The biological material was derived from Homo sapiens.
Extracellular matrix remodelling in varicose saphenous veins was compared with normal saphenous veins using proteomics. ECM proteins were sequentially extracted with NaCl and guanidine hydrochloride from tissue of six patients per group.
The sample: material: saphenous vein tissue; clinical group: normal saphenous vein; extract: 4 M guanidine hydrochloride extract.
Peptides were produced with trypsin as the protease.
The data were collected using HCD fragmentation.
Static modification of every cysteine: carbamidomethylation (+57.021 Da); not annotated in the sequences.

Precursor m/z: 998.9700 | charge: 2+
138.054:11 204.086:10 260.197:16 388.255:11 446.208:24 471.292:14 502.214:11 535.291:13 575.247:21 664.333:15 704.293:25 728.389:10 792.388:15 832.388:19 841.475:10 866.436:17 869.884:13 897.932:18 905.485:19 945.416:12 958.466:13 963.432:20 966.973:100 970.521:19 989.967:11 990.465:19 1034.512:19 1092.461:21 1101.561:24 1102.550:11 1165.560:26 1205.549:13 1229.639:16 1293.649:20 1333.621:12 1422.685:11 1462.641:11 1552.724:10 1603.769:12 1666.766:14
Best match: AMKDEEKMEIQEM[+15.9949]QLK 50%; AMKDEEKMELQEM[+15.9949]QLK 50%
I/L variants: identical fragment masses.
Precursor neutral mass: 1995.925 Da
Labelled peaks for the first candidate:
- 966.973: parent-CH4SO 2+
- 1165.560: y9
- 704.293: b6
- 1101.561: y9-CH4SO
- 446.208: b4
- 1092.461: b9
- 575.247: b5
- 963.432: b8
- 1293.649: y10
- 990.465: parent-NH3 2+
- 1034.512: y8
- 970.521: y8-CH4SO
- 832.388: b7
- 905.485: y7
- 897.932: y14 2+
- 260.197: y2
- 792.388: y6
- 664.333: y5
- 1666.766: y13
- 471.292: y4-CH4SO
- 1205.549: b10
- 535.291: y4
- 945.416: b8-H2O
- 1333.621: b11
- 1422.685: y11
- 1462.641: b12
- 388.255: y3
- 502.214: internal-KDEE
- 989.967: parent-H2O 2+
- 728.389: y6-CH4SO
- 841.475: y7-CH4SO